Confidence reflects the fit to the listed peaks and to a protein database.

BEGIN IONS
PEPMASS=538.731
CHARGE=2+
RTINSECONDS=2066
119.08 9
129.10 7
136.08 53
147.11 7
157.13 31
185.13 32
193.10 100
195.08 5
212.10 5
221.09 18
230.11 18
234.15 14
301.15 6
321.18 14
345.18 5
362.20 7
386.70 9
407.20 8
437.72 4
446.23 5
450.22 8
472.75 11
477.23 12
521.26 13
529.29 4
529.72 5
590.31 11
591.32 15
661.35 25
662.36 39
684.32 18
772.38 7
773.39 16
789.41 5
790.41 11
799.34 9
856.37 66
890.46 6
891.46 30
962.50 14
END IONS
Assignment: GYGDYAESSK
Match confidence: 99%
Modifications: none | Formula: C46H65N11O19 | Bond coverage: 8 of 9 | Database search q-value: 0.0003 | Protein: Uncharacterized protein (RvY_17139-4, A0A1D1W1J5) | Position in protein: 123-132 | Protein's organism: Ramazzottius varieornatus | Neutral mass: 1075.447 Da
Assigned peaks: 129.10 y1-H2O | 136.08 imm Y | 147.11 y1 | 193.10 a2 | 221.09 b2 | 234.15 y2 | 321.18 y3 | 450.22 y4 | 521.26 y5 | 684.32 y6 | 799.34 y7 | 856.37 y8
Probably co-isolated: LATQALDQSK, 2+, precursor 537.79. Ions: 185.13 b2 | 362.20 y3 | 477.23 y4 | 590.31 y5 | 661.35 y6 | 789.41 y7 | 890.46 y8

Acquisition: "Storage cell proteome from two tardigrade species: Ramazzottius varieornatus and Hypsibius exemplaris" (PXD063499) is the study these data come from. The study's record names Ramazzottius varieornatus and Hypsibius exemplaris. Conditions of this sample: material: storage cells; treatment: starved 48 h. The digestion used trypsin. Precursors were fragmented using HCD; instrument: Orbitrap Exploris 480.